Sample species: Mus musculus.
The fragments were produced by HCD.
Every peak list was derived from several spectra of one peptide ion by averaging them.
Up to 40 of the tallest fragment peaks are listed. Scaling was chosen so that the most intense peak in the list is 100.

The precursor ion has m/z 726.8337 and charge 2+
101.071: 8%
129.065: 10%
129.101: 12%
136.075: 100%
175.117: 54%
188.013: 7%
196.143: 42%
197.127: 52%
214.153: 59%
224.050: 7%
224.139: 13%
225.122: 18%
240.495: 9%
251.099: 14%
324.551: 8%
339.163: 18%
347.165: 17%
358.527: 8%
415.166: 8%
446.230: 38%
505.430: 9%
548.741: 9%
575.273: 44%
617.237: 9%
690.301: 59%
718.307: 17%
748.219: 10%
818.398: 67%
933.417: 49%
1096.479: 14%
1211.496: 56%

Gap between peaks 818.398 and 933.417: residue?
The two peaks differ by 115.019; this matches aspartate (D), residue mass 115.027.

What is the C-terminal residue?
Arginine, i.e. R.

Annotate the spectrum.
101.07  a1
136.08  Y immonium
175.12  y1
214.15  a2
224.14  b2-H2O
225.12  b2-NH3
339.16  b3-H2O
347.17  y3
446.23  y4
548.74  y9++
575.27  y5
690.30  y6
718.31  precursor-NH3++
818.40  y7
933.42  y8
1096.48  y9
1211.50  y10

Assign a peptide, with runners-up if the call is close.
QLDYDKDEVGDR
Certainty: 0.99

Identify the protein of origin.
Thrombospondin-2 (Thbs2, Q03350), residues 764 to 775.

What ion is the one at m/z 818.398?
The ion y7 gives the peak at m/z 818.398; it corresponds to the last 7 residues (KDEVGDR), charge 1+.

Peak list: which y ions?
y1, y3, y4, y5, y6, y7, y8, y9 and y10.

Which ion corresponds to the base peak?
mz=136.075; ion=Y immonium; description=the immonium ion of tyrosine